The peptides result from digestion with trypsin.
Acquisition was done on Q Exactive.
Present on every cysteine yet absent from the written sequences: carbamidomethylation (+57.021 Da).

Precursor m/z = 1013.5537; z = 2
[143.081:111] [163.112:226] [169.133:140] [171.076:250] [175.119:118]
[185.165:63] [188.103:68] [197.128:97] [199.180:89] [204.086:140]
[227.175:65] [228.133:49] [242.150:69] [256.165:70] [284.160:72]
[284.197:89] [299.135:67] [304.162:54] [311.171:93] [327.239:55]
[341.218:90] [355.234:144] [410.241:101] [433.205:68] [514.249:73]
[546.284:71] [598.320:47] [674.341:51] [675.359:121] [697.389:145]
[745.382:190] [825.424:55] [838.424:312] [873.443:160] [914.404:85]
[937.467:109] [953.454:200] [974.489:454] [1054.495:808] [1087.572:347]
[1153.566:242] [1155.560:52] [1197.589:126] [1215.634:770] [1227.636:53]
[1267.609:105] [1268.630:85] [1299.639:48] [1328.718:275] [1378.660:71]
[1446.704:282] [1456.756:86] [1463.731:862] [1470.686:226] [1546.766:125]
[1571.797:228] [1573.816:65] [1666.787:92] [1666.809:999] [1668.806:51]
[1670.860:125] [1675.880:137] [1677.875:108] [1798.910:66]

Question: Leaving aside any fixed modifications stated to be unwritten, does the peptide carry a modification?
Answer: No modification to report.

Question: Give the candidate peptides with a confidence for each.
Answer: PPRVLPVNVTDYCQLVR, very strong

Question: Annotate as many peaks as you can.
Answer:
| m/z | ion |
|---|---|
| 175.119 | y1+ |
| 311.171 | int PVN |
| 341.218 | int QLV |
| 410.241 | int PVNV |
| 675.359 | y5+ |
| 838.424 | y6+ |
| 953.454 | y7+ |
| 1054.495 | y8+ |
| 1153.566 | y9+ |
| 1267.609 | y10+ |
| 1446.704 | y12-NH3+ |
| 1463.731 | y12+ |
| 1675.880 | y14+ |
Another precursor seems to contribute: IIGAVDQIQLTQAQLEER/2 at m/z 1013.05, with b2+ 227.175, b3+ 284.197, y2+ 304.162, b4+ 355.234, y3+ 433.205, y4+ 546.284, b7+ 697.389, y6+ 745.382, y7+ 873.443, y8+ 974.489, y9+ 1087.572, y10+ 1215.634, y11+ 1328.718, y13+ 1571.797, y14+ 1670.860